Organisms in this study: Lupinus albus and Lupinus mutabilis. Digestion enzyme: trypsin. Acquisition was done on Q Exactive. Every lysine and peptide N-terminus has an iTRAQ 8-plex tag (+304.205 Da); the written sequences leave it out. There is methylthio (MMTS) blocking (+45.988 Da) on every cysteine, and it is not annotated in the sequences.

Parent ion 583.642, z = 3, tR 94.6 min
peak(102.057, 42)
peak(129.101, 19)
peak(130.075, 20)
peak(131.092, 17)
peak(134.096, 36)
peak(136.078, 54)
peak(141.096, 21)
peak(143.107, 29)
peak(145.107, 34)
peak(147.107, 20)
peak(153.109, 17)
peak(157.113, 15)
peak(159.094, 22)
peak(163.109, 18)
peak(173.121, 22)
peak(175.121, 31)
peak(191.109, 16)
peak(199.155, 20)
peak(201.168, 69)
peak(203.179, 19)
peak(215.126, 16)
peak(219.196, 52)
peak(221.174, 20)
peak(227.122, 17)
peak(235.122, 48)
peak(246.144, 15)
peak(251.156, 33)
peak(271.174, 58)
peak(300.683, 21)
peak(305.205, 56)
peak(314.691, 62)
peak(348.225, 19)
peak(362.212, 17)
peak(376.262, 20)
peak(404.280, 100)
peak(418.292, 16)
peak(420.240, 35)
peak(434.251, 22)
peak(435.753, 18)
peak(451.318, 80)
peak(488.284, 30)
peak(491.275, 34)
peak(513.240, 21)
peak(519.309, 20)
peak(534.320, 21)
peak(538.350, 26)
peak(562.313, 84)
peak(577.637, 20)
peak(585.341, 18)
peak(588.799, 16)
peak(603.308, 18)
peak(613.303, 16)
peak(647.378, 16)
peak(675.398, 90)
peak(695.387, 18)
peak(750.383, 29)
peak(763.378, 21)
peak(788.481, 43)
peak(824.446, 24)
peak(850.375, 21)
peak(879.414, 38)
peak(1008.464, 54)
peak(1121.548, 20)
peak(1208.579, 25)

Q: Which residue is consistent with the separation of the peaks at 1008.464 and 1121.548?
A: Gap: 113.084 | Match: leucine or isoleucine (L/I) | Residue mass: 113.084

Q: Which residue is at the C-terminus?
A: Arginine, i.e. R.

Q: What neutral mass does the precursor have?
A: 1747.904 Da = 3 × (m/z − 1.00728).

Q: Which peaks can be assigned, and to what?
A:
mz,ion
175.121,y1 +R
488.284,y4 +EAL
603.308,y5 +D
750.383,y6 +F
879.414,y7 +E
1008.464,y8 +E
1121.548,y9 +I
1208.579,y10 +S
404.280,b1 +V
271.174,b2(2+) +H
314.691,b3(2+) +S
435.753,b5(2+) +IE
491.275,b6-18(2+)
577.637,parent-18(3+)

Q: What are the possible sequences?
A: VHSIEEFDEALR (99%)

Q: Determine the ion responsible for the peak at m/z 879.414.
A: For m/z 879.414, the assignment is y7: the last 7 residues (EFDEALR), charge 1+.

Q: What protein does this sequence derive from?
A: Putative monodehydroascorbate reductase (NADH) (Lalb_Chr03g0033571, A0A6A5PGZ5, Lupinus albus), residues 74 to 85 (other genes whose proteins hold it: 1).

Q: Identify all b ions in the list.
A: b1, b2, b3 and b5.

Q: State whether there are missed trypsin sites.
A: Missed sites: 0.